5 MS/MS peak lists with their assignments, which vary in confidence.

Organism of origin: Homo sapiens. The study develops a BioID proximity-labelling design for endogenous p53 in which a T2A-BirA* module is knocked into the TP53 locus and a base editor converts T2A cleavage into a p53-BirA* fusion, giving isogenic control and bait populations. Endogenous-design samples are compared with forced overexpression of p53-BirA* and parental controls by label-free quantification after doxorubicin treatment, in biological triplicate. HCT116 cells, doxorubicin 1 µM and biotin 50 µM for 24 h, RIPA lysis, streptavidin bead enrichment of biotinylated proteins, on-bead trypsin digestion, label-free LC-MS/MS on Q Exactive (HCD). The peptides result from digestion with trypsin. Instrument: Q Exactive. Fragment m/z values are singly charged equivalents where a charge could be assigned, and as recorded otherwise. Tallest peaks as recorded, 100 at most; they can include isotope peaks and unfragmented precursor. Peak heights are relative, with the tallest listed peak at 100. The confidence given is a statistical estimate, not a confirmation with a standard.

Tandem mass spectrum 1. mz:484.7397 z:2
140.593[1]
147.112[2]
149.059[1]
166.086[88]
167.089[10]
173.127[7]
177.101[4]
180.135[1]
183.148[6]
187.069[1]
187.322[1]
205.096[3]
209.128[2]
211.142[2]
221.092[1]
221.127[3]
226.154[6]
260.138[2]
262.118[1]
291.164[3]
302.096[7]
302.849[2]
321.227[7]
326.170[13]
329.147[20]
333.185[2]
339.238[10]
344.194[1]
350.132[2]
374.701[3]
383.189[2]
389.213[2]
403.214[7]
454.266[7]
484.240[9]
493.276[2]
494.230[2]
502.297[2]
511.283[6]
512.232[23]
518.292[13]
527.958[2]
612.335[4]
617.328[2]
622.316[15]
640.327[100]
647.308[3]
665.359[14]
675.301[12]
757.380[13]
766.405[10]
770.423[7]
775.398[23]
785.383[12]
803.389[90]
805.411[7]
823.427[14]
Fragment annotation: 640.327 is b6, 803.389 is b7, 166.086 is y1, 512.232 is PLDGE internal, 775.398 is a7, 329.147 is y2, 622.316 is b6-18, 326.170 is PLD internal, 785.383 is b7-18, 167.089 is y1 M+1, 339.238 is b3, 321.227 is b3-18, 302.096 is DGE internal, 454.266 is b4, 226.154 is b2, 511.283 is b5, 183.148 is PL-28 internal, 612.335 is a6, 493.276 is b5-18, 209.128 is b2-17, 350.132 is GEY internal, 383.189 is PLDG internal, 211.142 is PL internal, 187.069 is GE internal
Putative IDs: {"KPLDGEYF": "secure"}
Chemical formula: C46H65N9O14; Mass error: -0.3 ppm; Intensity explained: 74%; From protein: Cellular tumor antigen p53 (TP53, P04637); Cleavage: one end was not made by the enzyme

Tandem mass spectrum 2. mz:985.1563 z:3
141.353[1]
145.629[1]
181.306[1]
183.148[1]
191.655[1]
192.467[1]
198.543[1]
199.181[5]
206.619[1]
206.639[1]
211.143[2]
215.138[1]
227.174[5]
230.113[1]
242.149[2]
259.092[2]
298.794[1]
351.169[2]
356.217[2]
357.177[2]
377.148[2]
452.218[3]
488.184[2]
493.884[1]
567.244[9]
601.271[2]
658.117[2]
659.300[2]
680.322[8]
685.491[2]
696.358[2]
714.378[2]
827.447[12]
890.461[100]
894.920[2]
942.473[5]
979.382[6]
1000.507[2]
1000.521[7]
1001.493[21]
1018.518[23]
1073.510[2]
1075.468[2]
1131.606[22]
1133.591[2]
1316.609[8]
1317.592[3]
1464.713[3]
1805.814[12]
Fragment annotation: 890.461 is y8, 1018.518 is y9, 1131.606 is y10, 1001.493 is y9-17, 827.447 is b7, 567.244 is y5, 680.322 is y6, 227.174 is b2, 942.473 is b8, 199.181 is a2, 452.218 is y4, 1000.507 is y9-18, 696.358 is b6-18, 242.149 is QL internal, 351.169 is y3, 211.143 is PI internal, 357.177 is QLD internal, 356.217 is b3, 259.092 is EE internal, 183.148 is PI-28 internal, 230.113 is TQ internal
Putative IDs: {"LLEETQLDM[Oxidation]NEFDNLLQPIIDTCTK picked at isotope +1": "favoured"}

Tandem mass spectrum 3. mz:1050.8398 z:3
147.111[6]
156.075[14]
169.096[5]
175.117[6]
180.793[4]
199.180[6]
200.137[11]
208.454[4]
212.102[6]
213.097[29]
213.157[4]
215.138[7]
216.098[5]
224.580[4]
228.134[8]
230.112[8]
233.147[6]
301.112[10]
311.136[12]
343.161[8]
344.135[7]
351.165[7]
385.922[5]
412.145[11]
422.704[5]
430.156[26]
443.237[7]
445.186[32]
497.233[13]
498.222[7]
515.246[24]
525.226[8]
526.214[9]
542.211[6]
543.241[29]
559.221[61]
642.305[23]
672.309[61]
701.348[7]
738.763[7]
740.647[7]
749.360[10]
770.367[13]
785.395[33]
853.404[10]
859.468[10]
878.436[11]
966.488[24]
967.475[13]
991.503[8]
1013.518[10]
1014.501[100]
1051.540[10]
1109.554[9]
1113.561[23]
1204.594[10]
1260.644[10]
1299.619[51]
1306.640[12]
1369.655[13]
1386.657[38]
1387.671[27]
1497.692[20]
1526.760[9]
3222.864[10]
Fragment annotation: 1014.501 is y9, 559.221 is y5, 672.309 is y6, 1299.619 is y12, 1386.657 is y13, 785.395 is y7, 445.186 is y4, 213.097 is y2, 543.241 is b5, 1387.671 is y13 M+1, 430.156 is b4, 966.488 is b10-18, 515.246 is a5, 1113.561 is y10, 642.305 is b6, 1497.692 is y14-17, 156.075 is y1, 770.367 is b8, 1369.655 is y13-17, 967.475 is b10-17, 311.136 is YF internal, 200.137 is NL-28 internal, 412.145 is b4-18, 853.404 is b9-18, 749.360 is y14-17^2, 301.112 is GDQ internal, 526.214 is b5-17, 230.112 is TQ internal, 228.134 is NL internal, 343.161 is DNL internal, 525.226 is b5-18, 215.138 is TI internal, 344.135 is y3, 542.211 is y5-17, 212.102 is TQ-18 internal, 216.098 is QS internal, 213.157 is IV internal
Putative IDs: {"EGDQIVGATIYFDNLQSGEVTQLLNTMGH": "secure"}
Chemical formula: C136H212N36O48S; Mass error: +0.0 ppm; Intensity explained: 79%; From protein: Neuroblast differentiation-associated protein AHNAK (AHNAK, Q09666); Cleavage: one end was not made by the enzyme

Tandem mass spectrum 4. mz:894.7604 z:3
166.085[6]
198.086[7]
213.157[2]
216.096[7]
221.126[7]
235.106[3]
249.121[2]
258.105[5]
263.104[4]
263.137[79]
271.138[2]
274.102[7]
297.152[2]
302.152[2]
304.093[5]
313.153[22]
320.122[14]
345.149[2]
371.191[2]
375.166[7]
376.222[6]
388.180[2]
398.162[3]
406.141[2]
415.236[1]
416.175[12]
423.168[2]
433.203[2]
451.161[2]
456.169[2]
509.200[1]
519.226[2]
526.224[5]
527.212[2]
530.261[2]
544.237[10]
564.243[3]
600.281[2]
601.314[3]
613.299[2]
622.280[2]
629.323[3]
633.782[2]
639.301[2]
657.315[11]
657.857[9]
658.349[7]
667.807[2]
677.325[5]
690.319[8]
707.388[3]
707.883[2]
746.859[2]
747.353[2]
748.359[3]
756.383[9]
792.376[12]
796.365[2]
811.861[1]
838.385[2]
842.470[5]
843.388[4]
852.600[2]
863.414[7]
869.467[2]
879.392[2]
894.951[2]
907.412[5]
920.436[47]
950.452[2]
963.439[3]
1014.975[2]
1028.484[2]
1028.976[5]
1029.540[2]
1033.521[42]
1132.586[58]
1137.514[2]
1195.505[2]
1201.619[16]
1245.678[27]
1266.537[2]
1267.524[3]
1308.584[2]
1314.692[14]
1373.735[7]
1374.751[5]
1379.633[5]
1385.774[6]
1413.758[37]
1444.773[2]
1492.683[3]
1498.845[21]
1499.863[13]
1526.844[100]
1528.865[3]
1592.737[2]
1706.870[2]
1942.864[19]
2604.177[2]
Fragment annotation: 313.153 is y2, 1942.864 is b18, 320.122 is b3, 166.085 is y1, 677.325 is b6, 907.412 is b17^2, 263.104 is b2, 843.388 is b16^2, 564.243 is b5, 235.106 is a2, 748.359 is b7, 423.168 is a4, 451.161 is b4, 879.392 is b8, 1028.484 is b19^2, 950.452 is b9
Putative IDs: {"FDGMLLAMAQQHEGGVQELVNTFF": "probable"}
Chemical formula: C120H180N30O36S2; Mass error: -0.9 ppm; Intensity explained: 12%; From protein: Nuclear migration protein nudC (NUDC, Q9Y266); Cleavage: one end was not made by the enzyme

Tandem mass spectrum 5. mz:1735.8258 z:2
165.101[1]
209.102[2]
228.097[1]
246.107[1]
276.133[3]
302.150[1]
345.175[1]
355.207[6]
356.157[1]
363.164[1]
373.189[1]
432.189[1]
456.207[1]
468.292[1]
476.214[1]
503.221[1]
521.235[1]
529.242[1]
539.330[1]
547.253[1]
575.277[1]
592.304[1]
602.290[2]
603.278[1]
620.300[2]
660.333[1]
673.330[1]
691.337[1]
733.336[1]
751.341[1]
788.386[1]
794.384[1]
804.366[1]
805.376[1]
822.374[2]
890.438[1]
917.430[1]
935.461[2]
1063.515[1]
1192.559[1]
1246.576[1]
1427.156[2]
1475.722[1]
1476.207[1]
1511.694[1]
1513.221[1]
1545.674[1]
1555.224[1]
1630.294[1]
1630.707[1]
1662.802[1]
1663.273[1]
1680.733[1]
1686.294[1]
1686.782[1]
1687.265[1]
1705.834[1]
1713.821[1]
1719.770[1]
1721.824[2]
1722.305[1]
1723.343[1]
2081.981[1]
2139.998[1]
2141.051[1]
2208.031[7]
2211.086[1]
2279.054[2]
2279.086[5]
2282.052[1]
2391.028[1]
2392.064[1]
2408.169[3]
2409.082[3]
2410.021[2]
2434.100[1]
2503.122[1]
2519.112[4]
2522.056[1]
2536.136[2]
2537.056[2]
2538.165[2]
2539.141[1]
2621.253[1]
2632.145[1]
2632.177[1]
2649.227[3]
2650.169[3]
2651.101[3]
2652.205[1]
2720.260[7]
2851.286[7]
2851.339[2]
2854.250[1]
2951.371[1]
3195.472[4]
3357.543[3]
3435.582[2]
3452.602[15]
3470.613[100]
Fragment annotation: no assignments
Putative IDs: unassigned